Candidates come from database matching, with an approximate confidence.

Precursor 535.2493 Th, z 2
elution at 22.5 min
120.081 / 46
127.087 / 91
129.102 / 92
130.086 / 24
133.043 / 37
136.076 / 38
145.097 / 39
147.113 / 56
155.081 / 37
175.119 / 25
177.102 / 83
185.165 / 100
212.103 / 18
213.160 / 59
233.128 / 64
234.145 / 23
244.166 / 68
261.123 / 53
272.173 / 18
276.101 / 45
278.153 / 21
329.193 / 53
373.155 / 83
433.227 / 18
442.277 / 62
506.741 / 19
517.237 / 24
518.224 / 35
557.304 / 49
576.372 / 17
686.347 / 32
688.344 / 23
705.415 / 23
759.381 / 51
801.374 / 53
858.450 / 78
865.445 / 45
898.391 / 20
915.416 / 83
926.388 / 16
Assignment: GPNDEDIGPR (0.99)
Mods: none | Formula: C43H68N14O18 | Calculated monoisotopic mass: 1068.4836 Da | Precursor mass error: +0.4 ppm | Intensity explained: 30% | Cleavages seen: 9 of 9 | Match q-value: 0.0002 | Protein's organism: Fervidobacterium pennivorans | Order taken from the database: none
Annotated peaks:
a2	127.087
b2	155.081
y1	175.119
y2	272.173
y3	329.193
y4	442.277
y9 2+	506.741
y5	557.304
y6	686.347
y7	801.374
y8-NH3	898.391
y8	915.416

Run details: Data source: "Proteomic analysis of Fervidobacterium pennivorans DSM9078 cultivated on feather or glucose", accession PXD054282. The analysed material came from Fervidobacterium pennivorans DSM 9078. Conditions of this sample: strain: DSM 9078; genome: CP003260. Proteins were subjected to digestion with trypsin. Data acquired on Orbitrap Exploris 480.